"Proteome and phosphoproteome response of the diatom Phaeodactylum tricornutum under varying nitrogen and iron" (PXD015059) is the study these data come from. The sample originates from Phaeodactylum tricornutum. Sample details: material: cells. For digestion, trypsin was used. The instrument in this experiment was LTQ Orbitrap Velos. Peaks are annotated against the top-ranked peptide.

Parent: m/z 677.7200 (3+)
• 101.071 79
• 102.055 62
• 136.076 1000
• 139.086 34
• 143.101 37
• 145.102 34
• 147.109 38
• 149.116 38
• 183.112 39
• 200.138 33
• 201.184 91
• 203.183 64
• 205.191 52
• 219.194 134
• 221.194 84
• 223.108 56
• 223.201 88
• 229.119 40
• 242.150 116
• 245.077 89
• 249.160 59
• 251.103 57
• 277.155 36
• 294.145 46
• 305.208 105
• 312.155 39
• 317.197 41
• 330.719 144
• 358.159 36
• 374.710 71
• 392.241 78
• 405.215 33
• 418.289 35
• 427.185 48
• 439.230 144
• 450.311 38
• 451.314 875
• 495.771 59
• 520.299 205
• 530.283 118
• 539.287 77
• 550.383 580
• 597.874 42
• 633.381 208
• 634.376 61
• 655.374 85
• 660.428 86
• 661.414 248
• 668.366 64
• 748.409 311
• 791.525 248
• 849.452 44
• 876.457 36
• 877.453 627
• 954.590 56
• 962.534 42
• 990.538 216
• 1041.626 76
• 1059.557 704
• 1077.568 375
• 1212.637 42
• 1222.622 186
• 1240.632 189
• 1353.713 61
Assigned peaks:
- y1, 451.31
- y2, 550.38
- y4, 791.53
- y5, 954.59
- y6, 1041.63
- b1, 392.24
- b2, 520.30
- b3, 633.38
- b4, 748.41
- b5, 877.45
- b6, 990.54
- b7, 1077.57
- b8, 1240.63
- b9, 1353.71
- y3-H2O, 660.43
- y3-NH3, 661.41
- b7-H2O, 1059.56
- b8-H2O, 1222.62
- a5, 849.45
- a8, 1212.64
- int. SY-CO, 223.11
- int. IN[Deamidated], 229.12
- int. QI, 242.15
- int. N[Deamidated]E, 245.08
- int. YL-CO, 249.16
- int. SY, 251.10
- int. YL, 277.16
- int. IN[Deamidated]E, 358.16
- imm Q, 101.07
- imm E, 102.06
- imm Y, 136.08
First choice: [iTRAQ8plex]-SQIN[Deamidated]ELSYLQVK[iTRAQ8plex], probability 99%
Formula: C77[13C]14H151N21[15N]2O28
Explained intensity: 77%
Backbone bonds with an ion: 11 of 11
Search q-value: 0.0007
Observed mass: 2030.138 Da
Residues the ladder does not order: none